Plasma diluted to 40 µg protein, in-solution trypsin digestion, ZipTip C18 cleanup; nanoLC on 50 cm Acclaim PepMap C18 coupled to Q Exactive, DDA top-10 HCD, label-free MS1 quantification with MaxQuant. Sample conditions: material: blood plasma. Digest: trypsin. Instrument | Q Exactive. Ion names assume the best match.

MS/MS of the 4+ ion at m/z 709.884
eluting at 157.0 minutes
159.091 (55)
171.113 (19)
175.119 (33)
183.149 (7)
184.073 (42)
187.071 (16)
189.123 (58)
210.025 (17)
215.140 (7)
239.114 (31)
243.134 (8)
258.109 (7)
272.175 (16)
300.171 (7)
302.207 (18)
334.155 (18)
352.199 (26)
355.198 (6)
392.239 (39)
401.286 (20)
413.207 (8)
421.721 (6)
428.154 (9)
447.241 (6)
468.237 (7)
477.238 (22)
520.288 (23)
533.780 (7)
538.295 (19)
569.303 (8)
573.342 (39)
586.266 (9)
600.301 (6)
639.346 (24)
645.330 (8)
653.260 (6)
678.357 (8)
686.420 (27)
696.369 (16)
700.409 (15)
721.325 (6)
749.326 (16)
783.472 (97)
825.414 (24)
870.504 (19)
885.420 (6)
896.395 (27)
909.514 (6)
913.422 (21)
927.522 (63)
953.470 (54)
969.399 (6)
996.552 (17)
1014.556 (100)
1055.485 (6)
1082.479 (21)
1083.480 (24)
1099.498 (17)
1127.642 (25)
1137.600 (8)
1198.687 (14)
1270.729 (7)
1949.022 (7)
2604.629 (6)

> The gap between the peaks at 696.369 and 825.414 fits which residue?
Delta = 129.045; match: glutamate (E) (residue mass 129.043).

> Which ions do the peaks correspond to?
171.113: LG internal
175.119: y1
187.071: GE internal
215.140: TI internal
239.114: b2
243.134: IE internal
258.109: EQ internal
352.199: b3
355.198: GSPL internal
392.239: y7^2+
401.286: y3
413.207: b8^2+
468.237: b9-18^2+
477.238: b9^2+
520.288: b5-18
533.780: b10^2+
538.295: b5
569.303: b11^2+
573.342: y5
639.346: b6
678.357: b7-18
686.420: y6
696.369: b7
783.472: y7
825.414: b8
870.504: y8
909.514: y9-18
927.522: y9
953.470: b9
996.552: y10-18
1014.556: y10
1127.642: y11
1137.600: b11
1198.687: y12
1949.022: b20-18

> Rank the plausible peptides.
{"THISVTGEQLASTIEAAISGSPLGDLLR": "confident, 99%"}

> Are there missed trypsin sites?
Zero missed sites.

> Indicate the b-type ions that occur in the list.
b2, b3, b5, b6, b7, b8, b9, b10 and b11.